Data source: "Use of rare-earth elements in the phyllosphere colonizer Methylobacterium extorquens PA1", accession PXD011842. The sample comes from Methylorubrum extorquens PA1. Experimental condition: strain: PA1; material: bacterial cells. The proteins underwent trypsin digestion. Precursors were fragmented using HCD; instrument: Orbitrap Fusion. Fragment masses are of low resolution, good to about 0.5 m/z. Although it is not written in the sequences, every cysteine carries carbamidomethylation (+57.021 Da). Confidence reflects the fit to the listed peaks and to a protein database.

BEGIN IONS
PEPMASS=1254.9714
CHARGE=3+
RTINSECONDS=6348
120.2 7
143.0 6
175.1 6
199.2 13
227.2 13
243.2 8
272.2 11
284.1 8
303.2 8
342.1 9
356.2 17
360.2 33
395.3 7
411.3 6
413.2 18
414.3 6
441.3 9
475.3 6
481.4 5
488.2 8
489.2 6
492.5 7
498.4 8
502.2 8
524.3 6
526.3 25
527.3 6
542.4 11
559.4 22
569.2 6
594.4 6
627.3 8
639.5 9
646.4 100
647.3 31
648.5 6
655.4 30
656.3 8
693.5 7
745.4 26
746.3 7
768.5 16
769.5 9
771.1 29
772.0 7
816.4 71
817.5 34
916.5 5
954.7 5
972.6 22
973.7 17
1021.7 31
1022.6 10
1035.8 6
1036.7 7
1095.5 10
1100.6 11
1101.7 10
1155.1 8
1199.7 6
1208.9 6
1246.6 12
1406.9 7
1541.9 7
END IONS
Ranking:
#1 ILEIGIEPGILVNVNFPDCEPEDVQGVAVSAQGQR [98%]
Mods: only the fixed ones
Molecular formula: C164H264N44O55S
Theoretical neutral mass: 3761.8934 Da
Precursor mass error: -0.3 ppm
Share of listed intensity explained: 68%
Bonds covered: 20 of 34
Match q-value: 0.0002
Source protein: 5'-nucleotidase SurE (surE, A9VY48)
Position in protein: 152-186
Neutral mass: 3761.892 Da
Residues the ladder does not order: I4-G5, P8-I10, L11-N15, P17-E20, P21-D23, G26-V27
Labelled peaks:
F immonium 120.2
y(1) 175.1
a(2) 199.2
b(2) 227.2
y(2) 303.2
b(3) 356.2
y(3) 360.2
a(4) 441.3
y(4) 488.2
a(5) 498.4
b(5) 526.3
b(5) isotope 527.3
y(5) 559.4
b(6) 639.5
y(6) 646.4
y(6) isotope 647.3
y(7) 745.4
y(7) isotope 746.3
b(7) 768.5
b(7) isotope 769.5
y(15)^2 771.1
y(8) 816.4
y(8) isotope 817.5
y(10) 972.6
y(10) isotope 973.7
y(19)^2 1021.7
b(10) 1035.8
y(20)^2 1095.5
y(11) 1100.6
y(12) 1199.7